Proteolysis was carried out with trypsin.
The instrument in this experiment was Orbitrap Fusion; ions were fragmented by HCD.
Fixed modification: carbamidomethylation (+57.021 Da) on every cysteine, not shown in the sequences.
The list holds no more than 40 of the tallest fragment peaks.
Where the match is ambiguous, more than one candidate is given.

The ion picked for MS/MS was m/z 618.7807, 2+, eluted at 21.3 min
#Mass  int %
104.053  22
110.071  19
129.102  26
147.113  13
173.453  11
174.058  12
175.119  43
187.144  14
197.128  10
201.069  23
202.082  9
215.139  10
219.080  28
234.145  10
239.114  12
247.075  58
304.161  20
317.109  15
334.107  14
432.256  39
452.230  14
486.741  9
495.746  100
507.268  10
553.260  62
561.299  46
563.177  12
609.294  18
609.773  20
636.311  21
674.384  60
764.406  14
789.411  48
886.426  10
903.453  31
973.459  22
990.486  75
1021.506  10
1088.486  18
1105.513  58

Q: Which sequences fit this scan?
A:
- MDSNDLEKER, 0.99

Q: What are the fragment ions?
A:
- 104.053: M immonium
- 175.119: y1
- 202.082: internal-SN
- 219.080: a2
- 247.075: b2
- 304.161: y2
- 317.109: internal-DSN
- 334.107: b3
- 432.256: y3
- 452.230: y7 2+
- 486.741: y8-H2O 2+
- 495.746: y8 2+
- 553.260: y9 2+
- 561.299: y4
- 563.177: b5
- 609.773: precursor-H2O 2+
- 674.384: y5
- 789.411: y6
- 886.426: y7-NH3
- 903.453: y7
- 973.459: y8-NH3
- 990.486: y8
- 1088.486: y9-NH3
- 1105.513: y9

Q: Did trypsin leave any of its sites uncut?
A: The chain stayed uncut after K8, which makes 1.

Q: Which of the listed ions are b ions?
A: b2, b3 and b5.